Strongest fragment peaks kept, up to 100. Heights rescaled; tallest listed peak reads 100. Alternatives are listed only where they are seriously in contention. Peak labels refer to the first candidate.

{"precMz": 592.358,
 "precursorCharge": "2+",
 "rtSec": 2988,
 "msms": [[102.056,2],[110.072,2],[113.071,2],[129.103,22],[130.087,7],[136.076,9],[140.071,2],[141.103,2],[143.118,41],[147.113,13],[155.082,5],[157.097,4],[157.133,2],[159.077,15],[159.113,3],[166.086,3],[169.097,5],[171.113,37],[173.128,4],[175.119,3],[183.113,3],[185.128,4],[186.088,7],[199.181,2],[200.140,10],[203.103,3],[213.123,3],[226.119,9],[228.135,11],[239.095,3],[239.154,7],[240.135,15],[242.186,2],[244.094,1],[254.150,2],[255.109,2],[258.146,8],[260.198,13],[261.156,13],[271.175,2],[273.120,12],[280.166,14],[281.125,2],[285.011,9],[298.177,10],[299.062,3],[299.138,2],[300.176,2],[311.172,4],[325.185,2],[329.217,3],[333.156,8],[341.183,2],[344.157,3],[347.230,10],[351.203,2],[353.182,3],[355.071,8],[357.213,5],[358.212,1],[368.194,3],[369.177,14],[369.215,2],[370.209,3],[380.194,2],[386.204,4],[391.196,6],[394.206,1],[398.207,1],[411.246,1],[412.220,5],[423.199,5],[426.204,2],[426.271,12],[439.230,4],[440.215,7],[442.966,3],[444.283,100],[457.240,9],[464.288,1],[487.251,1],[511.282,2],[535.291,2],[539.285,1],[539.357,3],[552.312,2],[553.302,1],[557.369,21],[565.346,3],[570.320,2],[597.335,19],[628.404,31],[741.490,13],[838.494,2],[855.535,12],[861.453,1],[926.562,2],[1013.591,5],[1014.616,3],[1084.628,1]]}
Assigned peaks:
  147.113 y1+
  260.198 y2+
  347.230 y3+
  444.283 y4+
  557.369 y5+
  628.404 y6+
  741.490 y7+
  855.535 y8+
  926.562 y9+
  171.113 b2+
  258.146 b3+
  129.103 y1-H2O+
  130.087 y1-NH3+
  242.186 y2-H2O+
  329.217 y3-H2O+
  426.271 y4-H2O+
  539.357 y5-H2O+
  240.135 b3-H2O+
  311.172 b4-H2O+
  426.204 b5-NH3+
  539.285 b6-NH3+
  143.118 a2+
  157.133 internal-LA-CO
  159.077 internal-AS
  185.128 internal-LA
  186.088 internal-AN
  200.140 internal-NL-CO
  228.135 internal-NL
  255.109 internal-SAN-H2O
  273.120 internal-SAN
  280.166 internal-LPS-H2O
  298.177 internal-LPS
  344.157 internal-ASAN
  369.215 internal-ALPS
  370.209 internal-ANLA
  386.204 internal-SANL
Likeliest peptide: VASANLALPSLK (prob. 0.99)
PTMs: none
Calculated mass: 1182.6972 Da
Explained intensity: 65%
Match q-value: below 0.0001
Residues whose order the peaks leave open: V1-A2

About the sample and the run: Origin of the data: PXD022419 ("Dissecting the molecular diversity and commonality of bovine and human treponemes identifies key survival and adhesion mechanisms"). Conditions of this sample: material: cell pellet. The digest was prepared with trypsin. Spectra from Q Exactive.